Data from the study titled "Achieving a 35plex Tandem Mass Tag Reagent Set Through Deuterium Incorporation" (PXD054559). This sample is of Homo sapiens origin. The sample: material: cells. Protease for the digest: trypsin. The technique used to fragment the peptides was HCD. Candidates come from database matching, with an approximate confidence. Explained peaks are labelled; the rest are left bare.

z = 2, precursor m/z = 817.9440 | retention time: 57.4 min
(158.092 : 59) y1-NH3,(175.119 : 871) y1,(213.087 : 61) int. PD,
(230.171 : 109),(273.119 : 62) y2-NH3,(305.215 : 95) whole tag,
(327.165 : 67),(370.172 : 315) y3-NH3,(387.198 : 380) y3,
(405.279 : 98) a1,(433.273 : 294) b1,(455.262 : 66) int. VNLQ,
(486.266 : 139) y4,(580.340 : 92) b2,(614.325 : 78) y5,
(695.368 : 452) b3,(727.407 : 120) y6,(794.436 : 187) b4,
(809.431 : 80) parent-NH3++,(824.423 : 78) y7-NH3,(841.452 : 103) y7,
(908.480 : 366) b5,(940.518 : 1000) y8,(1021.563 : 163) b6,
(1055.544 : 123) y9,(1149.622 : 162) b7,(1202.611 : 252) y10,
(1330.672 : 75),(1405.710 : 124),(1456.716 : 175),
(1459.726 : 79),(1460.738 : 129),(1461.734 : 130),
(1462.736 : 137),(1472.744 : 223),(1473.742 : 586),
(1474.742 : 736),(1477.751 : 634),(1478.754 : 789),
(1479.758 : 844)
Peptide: [TMTpro]-QFDVNLQVPDR, 99%
Modifications: a TMTpro tag on the N-terminus
Formula: C66[13C]7H116N18[15N]2O22
Precursor error: -0.9 ppm
Explained intensity: 54%
Bond coverage: 9 of 10
Observed mass: 1633.873 Da
Residues the ladder does not order: P9-D10